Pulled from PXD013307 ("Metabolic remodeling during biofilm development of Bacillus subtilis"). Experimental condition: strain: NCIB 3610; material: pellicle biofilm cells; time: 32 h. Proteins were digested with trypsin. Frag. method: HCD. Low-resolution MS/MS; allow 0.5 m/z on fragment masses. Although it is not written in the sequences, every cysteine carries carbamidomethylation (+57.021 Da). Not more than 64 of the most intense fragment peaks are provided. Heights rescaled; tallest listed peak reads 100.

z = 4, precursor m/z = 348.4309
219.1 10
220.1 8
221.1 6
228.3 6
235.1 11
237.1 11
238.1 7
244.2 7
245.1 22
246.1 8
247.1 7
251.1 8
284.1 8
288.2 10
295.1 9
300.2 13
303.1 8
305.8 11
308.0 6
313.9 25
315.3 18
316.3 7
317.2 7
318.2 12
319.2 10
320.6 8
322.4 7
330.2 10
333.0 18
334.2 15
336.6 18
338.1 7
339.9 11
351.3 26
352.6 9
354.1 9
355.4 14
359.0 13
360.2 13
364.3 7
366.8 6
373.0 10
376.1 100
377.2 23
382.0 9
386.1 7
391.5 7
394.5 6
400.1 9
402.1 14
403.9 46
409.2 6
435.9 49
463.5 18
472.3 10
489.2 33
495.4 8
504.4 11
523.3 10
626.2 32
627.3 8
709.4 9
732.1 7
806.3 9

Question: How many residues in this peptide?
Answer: It contains 13 residues.

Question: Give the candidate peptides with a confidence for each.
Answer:
1) GLNVHPM[Oxidation]HIGGSR, 99%

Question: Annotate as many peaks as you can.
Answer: y2-H2O = 244.2, y2-NH3 or y5++ = 245.1, y6++ = 313.9, y4 = 376.1, y4 isotope = 377.2, y8++ = 435.9, y5 = 489.2, y9++ = 504.4, y6 = 626.2, y6 isotope = 627.3

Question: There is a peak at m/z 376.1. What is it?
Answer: The ion at m/z 376.1 is y4, corresponding to the last 4 residues (GGSR), charge 1+.

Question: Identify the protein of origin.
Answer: UPF0173 metal-dependent hydrolase YtkL (ytkL, Q795U4), residues 82 to 94.